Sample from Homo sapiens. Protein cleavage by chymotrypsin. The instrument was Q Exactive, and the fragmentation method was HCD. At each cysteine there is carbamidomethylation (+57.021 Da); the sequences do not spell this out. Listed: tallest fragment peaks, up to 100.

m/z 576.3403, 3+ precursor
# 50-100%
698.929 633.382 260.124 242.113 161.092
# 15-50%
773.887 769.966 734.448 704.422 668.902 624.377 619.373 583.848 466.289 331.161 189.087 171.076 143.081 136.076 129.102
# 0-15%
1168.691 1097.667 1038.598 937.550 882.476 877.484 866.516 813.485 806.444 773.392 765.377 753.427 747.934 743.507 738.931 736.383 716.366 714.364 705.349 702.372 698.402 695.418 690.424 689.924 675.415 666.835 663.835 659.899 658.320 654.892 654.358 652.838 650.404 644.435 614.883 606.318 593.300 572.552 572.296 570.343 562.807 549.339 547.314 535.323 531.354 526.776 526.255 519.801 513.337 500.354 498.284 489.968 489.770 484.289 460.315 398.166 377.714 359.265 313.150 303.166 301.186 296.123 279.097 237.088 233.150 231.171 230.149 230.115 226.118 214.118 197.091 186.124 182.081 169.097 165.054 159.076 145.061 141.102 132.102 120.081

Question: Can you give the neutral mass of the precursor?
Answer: 1725.999 Da. Working: subtract the proton mass 1.00728 from the m/z, then multiply by 3.

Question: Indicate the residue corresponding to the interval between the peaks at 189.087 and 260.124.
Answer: A difference of 71.037 is observed; it matches alanine (A), residue mass 71.037.

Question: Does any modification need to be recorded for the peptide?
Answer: The answer is no.

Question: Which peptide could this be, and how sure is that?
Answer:
1. TSAAPAGGDKKVIATKVL, probability 0.99

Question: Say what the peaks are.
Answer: y1 (132.102) | internal-AP-CO (141.102) | internal-AA (143.081) | internal-SA (159.076) | a2 (161.092) | internal-AP (169.097) | b2-H2O (171.076) | b2 (189.087) | internal-PAG (226.118) | internal-SAA (230.115) | internal-TK (230.149) | y2 (231.171) | b3-H2O (242.113) | b3 (260.124) | internal-ATK (301.186) | a4 (303.166) | b4-H2O (313.150) | b4 (331.161) | y3 (359.265) | internal-PAGGD (398.166) | y4 (460.315) | y15+++ (489.968) | y9++ (500.354) | y5-H2O (513.337) | y5 (531.354) | p-H2O+++ (570.343) | y12++ (614.883) | y6 (644.435) | y13++ (650.404) | y14-H2O++ (689.924) | y14-NH3++ (690.424) | y14++ (698.929) | y15++ (734.448) | y7 (743.507) | y16++ (769.966) | y17++ (813.485)